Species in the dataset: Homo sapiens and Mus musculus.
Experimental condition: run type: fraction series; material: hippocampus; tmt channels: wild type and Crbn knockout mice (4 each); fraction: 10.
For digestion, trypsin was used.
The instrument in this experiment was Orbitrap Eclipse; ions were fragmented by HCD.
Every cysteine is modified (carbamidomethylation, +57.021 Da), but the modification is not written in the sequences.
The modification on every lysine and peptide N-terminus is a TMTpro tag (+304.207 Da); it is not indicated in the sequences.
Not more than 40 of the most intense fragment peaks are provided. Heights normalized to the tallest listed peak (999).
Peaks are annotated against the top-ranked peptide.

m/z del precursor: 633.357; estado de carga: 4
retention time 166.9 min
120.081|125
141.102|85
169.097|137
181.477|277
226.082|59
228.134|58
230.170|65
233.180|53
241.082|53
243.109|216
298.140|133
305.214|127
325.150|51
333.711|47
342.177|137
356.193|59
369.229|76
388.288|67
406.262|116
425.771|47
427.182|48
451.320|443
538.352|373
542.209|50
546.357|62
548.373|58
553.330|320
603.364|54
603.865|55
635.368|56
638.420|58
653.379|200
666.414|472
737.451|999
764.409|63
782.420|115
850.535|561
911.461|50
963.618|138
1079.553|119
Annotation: 451.320 is y1, 538.352 is y2, 653.379 is y3, 782.420 is y4, 911.461 is y5, 1079.553 is y7, 406.262 is b1, 553.330 is b2, 666.414 is b3, 737.451 is b4, 850.535 is b5, 963.618 is b6, 635.368 is y3-18, 764.409 is y4-18, 638.420 is a3, 141.102 is PA-28 internal, 169.097 is PA internal, 228.134 is IN internal, 243.109 is NQ internal, 298.140 is PAE internal, 342.177 is NQV internal, 356.193 is INQ internal, 427.182 is PAEE internal, 542.209 is PAEED internal, 120.081 is immonium F, 305.214 is intact tag
Match: TFLALINQVFPAEEDSK
Probability: 0.99
Modified residues: only the fixed ones
Formula: C104[13C]14H186N22[15N]4O34
Explained intensity: 84%
Backbone bonds with an ion: 12 of 16
Order taken from the database: N7-F10, P11-A12